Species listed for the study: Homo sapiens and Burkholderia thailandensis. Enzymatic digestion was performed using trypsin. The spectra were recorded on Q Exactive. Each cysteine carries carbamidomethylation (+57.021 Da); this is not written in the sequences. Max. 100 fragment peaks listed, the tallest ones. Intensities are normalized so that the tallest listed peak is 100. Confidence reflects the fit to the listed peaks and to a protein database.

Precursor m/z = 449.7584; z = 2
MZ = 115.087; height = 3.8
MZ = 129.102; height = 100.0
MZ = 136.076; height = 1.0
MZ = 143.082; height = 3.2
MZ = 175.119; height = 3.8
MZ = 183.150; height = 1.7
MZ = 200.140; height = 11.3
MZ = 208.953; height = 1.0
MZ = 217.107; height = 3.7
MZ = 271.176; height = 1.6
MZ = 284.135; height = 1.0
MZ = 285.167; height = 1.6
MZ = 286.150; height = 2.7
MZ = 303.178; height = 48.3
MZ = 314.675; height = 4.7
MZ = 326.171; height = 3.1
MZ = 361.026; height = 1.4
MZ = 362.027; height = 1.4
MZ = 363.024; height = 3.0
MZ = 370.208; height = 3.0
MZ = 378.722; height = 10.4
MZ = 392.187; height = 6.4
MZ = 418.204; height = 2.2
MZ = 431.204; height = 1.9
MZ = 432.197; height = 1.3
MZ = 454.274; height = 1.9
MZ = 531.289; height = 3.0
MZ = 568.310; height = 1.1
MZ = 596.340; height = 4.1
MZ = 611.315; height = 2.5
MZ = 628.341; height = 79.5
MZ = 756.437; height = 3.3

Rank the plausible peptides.
AAKPIDQR
Confidence: 99%

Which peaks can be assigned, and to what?
175.119: y1
303.178: y2
418.204: y3
531.289: y4
628.341: y5
314.675: y5^2+
756.437: y6
378.722: y6^2+
143.082: b2
271.176: b3
596.340: b6
285.167: y2-18
286.150: y2-17
611.315: y5-17
370.208: y6-17^2+
115.087: a2
200.140: internal AK
326.171: internal PID

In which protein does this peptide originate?
Citrate synthase (gltA, A0AAW9CW84, Burkholderia thailandensis), residues 426 to 433.

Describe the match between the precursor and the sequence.
The expected m/z is 449.7589, making the error -1.1 ppm.